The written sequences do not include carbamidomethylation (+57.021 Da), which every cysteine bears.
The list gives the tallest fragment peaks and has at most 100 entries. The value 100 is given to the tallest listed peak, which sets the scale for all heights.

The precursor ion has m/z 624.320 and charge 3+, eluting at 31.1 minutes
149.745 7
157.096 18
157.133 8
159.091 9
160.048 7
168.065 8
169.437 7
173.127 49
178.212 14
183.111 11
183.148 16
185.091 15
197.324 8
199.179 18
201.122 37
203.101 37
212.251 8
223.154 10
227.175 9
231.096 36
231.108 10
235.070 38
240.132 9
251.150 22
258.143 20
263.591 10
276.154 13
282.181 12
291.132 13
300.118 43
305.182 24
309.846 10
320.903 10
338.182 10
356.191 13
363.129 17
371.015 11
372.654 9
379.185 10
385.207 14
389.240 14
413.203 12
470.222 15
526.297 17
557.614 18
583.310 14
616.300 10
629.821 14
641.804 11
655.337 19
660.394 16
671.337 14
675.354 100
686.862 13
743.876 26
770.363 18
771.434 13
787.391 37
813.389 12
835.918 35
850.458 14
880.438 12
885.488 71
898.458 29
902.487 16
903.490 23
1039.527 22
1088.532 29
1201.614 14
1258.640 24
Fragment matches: 159.09: imm(W) | 173.13: a2 | 183.11: b2-H2O | 201.12: b2 | 258.14: y2-H2O | 276.15: y2 | 300.12: int PSD | 385.21: b4 | 389.24: y3 | 413.20: int PSDL | 470.22: int PSDLG | 526.30: y4 | 557.61: y14+++ | 629.82: y10++ | 655.34: y5 | 743.88: y12++ | 770.36: y6 | 787.39: y13++ | 835.92: y14++ | 880.44: y7-H2O | 898.46: y7 | 1088.53: y8 | 1201.61: y9 | 1258.64: y10
Candidate sequences:
* ISPSDLGIW[Trp->Kynurenin]KDEHIEK (prob. 0.90)
Theoretical neutral mass: 1869.9472 Da; Share of listed intensity explained: 40%; From protein: NADH:flavin oxidoreductase/NADH oxidase (Fjoh_1165, A5FKS1); Protein positions: 67-82; Organism: Flavobacterium johnsoniae

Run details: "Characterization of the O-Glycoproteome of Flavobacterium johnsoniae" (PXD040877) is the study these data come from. The sample was prepared from Flavobacterium johnsoniae UW101. Conditions of this sample: strain: UW101; material: soluble fraction; extract: SDS-PAGE gel bands, trypsin digest. Digestion enzyme: trypsin. These spectra were measured on Orbitrap Fusion Lumos.